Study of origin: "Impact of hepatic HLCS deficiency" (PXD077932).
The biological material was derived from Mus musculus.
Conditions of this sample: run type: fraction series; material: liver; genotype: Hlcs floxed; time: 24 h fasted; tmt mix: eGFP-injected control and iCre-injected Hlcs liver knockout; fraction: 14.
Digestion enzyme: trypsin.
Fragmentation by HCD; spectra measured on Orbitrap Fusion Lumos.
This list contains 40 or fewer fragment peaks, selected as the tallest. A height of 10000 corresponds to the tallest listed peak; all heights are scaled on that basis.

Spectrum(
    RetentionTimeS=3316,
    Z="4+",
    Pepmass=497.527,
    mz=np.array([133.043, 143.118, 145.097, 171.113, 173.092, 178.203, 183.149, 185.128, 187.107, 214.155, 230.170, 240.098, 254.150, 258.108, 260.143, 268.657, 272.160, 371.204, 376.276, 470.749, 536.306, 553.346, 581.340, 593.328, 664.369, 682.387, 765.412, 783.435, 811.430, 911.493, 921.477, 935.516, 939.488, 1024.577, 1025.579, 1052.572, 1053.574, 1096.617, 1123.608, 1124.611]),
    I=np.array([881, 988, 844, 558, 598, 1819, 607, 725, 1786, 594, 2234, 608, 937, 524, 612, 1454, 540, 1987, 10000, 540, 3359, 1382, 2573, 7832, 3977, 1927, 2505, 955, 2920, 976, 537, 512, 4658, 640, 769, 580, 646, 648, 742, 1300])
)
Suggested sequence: DVRPITEQIAVTAGC(cam)K(tmt) (prob. 0.99)
Calculated monoisotopic mass: 1986.0771 Da | Matched intensity: 92% | Backbone bonds with an ion: 12 of 15 | Taxon: Mus musculus | Precursor neutral mass: 1986.079 Da | Stretches of unproven order: D1-R3, P4-I5
Interpreted peaks: 133.043: Imm-C(cam) | 143.118: AV-CO internal | 145.097: TA-CO internal | 171.113: AV internal | 173.092: TA internal | 185.128: IA internal | 187.107: a2 | 230.170: intact tag | 240.098: EQ-H2O internal | 254.150: AVT-H2O internal | 258.108: EQ internal | 260.143: y2-NH3++ | 268.657: y2++ | 272.160: AVT internal | 371.204: b3 | 376.276: y1 | 536.306: y2 | 553.346: a5 | 581.340: b5 | 593.328: y3 | 664.369: y4 | 682.387: b6 | 765.412: y5 | 783.435: a7 | 811.430: b7 | 911.493: a8 | 921.477: b8-H2O | 935.516: y7 | 939.488: b8 | 1024.577: a9 | 1025.579: a9 iso1 | 1052.572: b9 | 1053.574: b9 iso1 | 1123.608: b10